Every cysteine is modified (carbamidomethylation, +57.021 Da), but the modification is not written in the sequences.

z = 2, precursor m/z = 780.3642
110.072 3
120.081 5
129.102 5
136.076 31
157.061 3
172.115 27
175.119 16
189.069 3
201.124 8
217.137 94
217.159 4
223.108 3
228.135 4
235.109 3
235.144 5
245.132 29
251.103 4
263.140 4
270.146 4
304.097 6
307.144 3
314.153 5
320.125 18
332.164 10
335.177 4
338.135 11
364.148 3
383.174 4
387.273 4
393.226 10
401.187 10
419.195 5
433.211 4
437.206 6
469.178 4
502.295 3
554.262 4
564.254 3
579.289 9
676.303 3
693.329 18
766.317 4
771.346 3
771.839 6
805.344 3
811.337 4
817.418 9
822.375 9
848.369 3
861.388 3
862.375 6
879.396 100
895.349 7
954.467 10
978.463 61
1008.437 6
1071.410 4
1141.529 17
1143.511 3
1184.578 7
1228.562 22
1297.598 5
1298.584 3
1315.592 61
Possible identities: {"MISSYVGENGEFAR": "very strong"}
Modifications: none; Formula: C67H102N18O23S; Monoisotopic mass: 1558.7086 Da; Explained intensity: 78%; Bonds covered: 10 of 13; Precursor neutral mass: 1558.714 Da; Order not shown by the fragments: M1-I2, G10-E11, F12-A13
Fragment annotation: y1 175.119, y3 393.226, y5 579.289, y6 693.329, y7 822.375, y8 879.396, y9 978.463, y10 1141.529, y11 1228.562, y12 1315.592, b2 245.132, b3 332.164, b4 419.195, y6-NH3 676.303, y7-NH3 805.344, y8-H2O 861.388, y8-NH3 862.375, b3-H2O 314.153, b4-H2O 401.187, b5-H2O 564.254, a2 217.137, internal IS 201.124, internal SY-CO 223.108, internal YV-CO 235.144, internal SY 251.103, internal YV 263.140, internal SSY-H2O 320.125, internal SSY 338.135, internal SSYV 437.206, Imm-F 120.081, Imm-Y 136.076

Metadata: Proteins were digested with trypsin. The technique used to fragment the peptides was HCD.